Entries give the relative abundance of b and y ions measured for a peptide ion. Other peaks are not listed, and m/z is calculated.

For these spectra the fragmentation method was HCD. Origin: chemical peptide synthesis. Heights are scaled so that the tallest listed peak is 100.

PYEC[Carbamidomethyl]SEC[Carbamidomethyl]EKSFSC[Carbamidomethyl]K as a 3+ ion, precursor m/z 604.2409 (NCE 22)
'775.800','100' y12 2+; '857.331','60' y13 2+; '711.278','29' y11 2+; '261.123','24' b2; '390.166','11' b3; '628.276','10' y5; '523.226','8' y8 2+; '631.263','7' y10 2+;
'1055.344','5' b8; '766.271','4' b6; '147.113','3' y1; '378.689','3' y6 2+; '394.175','3' y3; '635.739','3' b10 2+; '756.371','3' y6; '307.143','2' y2;
'541.244','2' y4; '587.747','2' y9 2+; '592.223','2' b9 2+; '752.790','2' b12 2+; '832.805','2' b13 2+; '885.413','2' y7; '443.210','1' y7 2+; '550.197','1' b4;
'637.229','1' b5; '926.302','1' b7

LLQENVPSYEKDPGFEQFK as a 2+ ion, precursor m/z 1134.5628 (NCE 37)
'852.425','100' y7; '227.175','13' b2; '355.234','13' b3; '294.181','10' y2; '1571.738','9' y13; '422.240','8' y3; '551.282','8' y4; '967.452','8' y8;
'484.277','7' b4; '697.388','7' b6; '598.320','6' b5; '147.113','5' y1; '755.372','5' y6; '698.351','4' y5; '1021.479','4' y17 2+; '1095.547','4' y9;
'786.372','3' y13 2+; '1224.589','1' y10; '1474.685','1' y12

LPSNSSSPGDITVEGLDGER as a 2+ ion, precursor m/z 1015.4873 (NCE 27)
'1357.659','100' y13; '958.945','50' y19 2+; '361.183','33' y3; '646.315','25' y6; '975.474','25' y9; '1444.691','25' y14; '775.358','21' y7; '1088.558','21' y10;
'673.315','17' b7; '1531.724','17' y15; '874.427','12' y8; '942.416','12' b10; '1618.755','12' y16; '211.144','8' b2; '412.219','8' b4; '476.210','8' y4;
'499.251','8' b5; '679.333','8' y13 2+; '1260.607','8' y12; '1819.830','8' y18; '175.119','4' y1; '1055.500','4' b11; '1255.616','4' b13; '1384.659','4' b14;
'1669.792','4' b17

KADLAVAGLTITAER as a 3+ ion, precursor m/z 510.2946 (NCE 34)
'476.246','100' y4; '690.378','59' y6; '589.330','49' y5; '726.414','41' b8; '598.356','29' b6; '375.199','22' y3; '499.287','21' b5; '175.119','16' y1;
'839.499','14' b9; '860.484','12' y8; '669.393','10' b7; '940.546','7' b10; '335.200','6' b7 2+; '304.162','5' y2; '470.777','5' b10 2+; '931.521','5' y9;
'315.166','4' b3; '428.250','4' b4; '803.462','4' y7; '363.711','3' b8 2+; '200.139','2' b2; '299.682','2' b6 2+; '295.169','1' y5 2+

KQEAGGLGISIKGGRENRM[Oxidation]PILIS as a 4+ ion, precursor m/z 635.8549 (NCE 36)
'741.389','100' b8; '571.283','83' b6; '843.970','72' y15 2+; '106.050','61' y1; '743.912','50' y13 2+; '219.134','44' y2; '257.161','33' b2; '679.864','33' y12 2+;
'929.022','33' y17 2+; '620.356','28' b13 2+; '684.367','28' b7; '774.762','22' b22 3+; '800.454','22' y14 2+; '845.491','22' y7; '386.203','17' b3; '457.241','17' b4;
'619.684','17' y17 3+; '648.867','17' b14 2+; '695.393','17' y20 3+; '371.198','11' b8 2+; '471.256','11' b10 2+; '514.262','11' b5; '689.390','11' y6; '719.072','11' y21 3+;
'737.067','11' b21 3+; '900.512','11' y16 2+; '941.505','11' b10; '1042.586','11' y20 2+; '1078.104','11' y21 2+; '562.982','6' y15 3+

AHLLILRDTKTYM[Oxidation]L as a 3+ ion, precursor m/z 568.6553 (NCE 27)
'748.431','100' y12 2+; '209.103','81' b2; '691.889','41' y11 2+; '322.187','24' b3; '635.347','11' y10 2+; '279.137','9' y2; '435.271','4' b4; '132.102','3' y1;
'442.201','3' y3; '578.805','3' y9 2+; '631.883','3' b11 2+; '409.274','2' b7 2+; '466.787','2' b8 2+; '581.359','2' b10 2+; '713.414','2' b12 2+; '772.391','2' y6;
'816.961','2' y13 2+; '543.248','1' y4; '548.355','1' b5

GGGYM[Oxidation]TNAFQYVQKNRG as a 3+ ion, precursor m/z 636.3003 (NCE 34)
'602.337','100' y5; '713.365','98' y12 2+; '864.469','84' y7; '701.405','81' y6; '992.527','63' y8; '605.820','46' y10 2+; '474.278','45' y4; '662.841','41' y11 2+;
'786.883','41' y13 2+; '1139.596','41' y9; '570.301','36' y9 2+; '346.183','30' y3; '172.072','24' b3; '335.135','19' b4; '115.050','15' b2; '1324.676','11' y11;
'351.206','10' y6 2+; '432.738','10' y7 2+; '1210.633','10' y10; '232.140','8' y2

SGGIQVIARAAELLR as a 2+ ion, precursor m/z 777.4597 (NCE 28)
'175.119','100' y1; '401.287','80' y3; '1153.632','58' b12; '288.203','48' y2; '882.516','45' b9; '1379.801','45' b14; '315.166','23' b4; '577.320','22' b12 2+;
'443.225','21' b5; '542.293','20' b6; '672.404','20' y6; '1266.716','16' b13; '655.377','12' b7; '633.862','11' b13 2+; '601.367','10' y5; '202.082','8' b3;
'620.380','7' y11 2+; '1024.590','7' b11; '690.404','6' b14 2+; '705.433','6' y13 2+; '530.330','5' y4; '556.351','5' y10 2+; '512.799','4' b11 2+

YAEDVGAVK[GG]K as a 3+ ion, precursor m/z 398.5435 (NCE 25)
'616.378','100' y5; '479.177','69' b4; '559.356','65' y4; '389.251','61' y2; '488.319','61' y3; '235.108','52' b2; '635.267','25' b6; '280.182','23' y4 2+;
'830.473','17' y7; '147.113','14' y1; '715.446','13' y6; '364.150','12' b3; '308.692','11' y5 2+; '578.246','10' b5; '706.304','10' b7; '358.227','8' y6 2+;
'244.663','7' y3 2+; '515.780','7' y9 2+; '480.261','3' y8 2+; '415.740','2' y7 2+

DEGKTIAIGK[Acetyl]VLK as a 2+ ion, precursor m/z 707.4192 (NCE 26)
'984.645','100' y9; '585.384','68' y11 2+; '770.513','66' y7; '649.906','53' y12 2+; '883.598','46' y8; '586.392','41' y5; '699.476','28' y6; '531.241','23' b5;
'644.325','18' b6; '430.193','15' b4; '260.197','14' y2; '556.874','14' y10 2+; '715.362','14' b7; '828.446','14' b8; '1154.642','12' b11; '1267.726','12' b12;
'1055.573','11' b10; '147.113','7' y1; '359.265','6' y3; '245.077','5' b2

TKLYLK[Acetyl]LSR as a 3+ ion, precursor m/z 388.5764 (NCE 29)
'375.235','100' y3; '545.341','56' y4; '262.151','46' y2; '175.119','20' y1; '506.297','20' b4; '619.381','14' b5; '658.425','14' y5; '343.234','12' b3;
'230.150','11' b2; '821.488','8' y6; '273.174','6' y4 2+; '329.716','5' y5 2+; '789.487','4' b6; '188.121','3' y3 2+; '531.837','3' y8 2+; '934.572','3' y7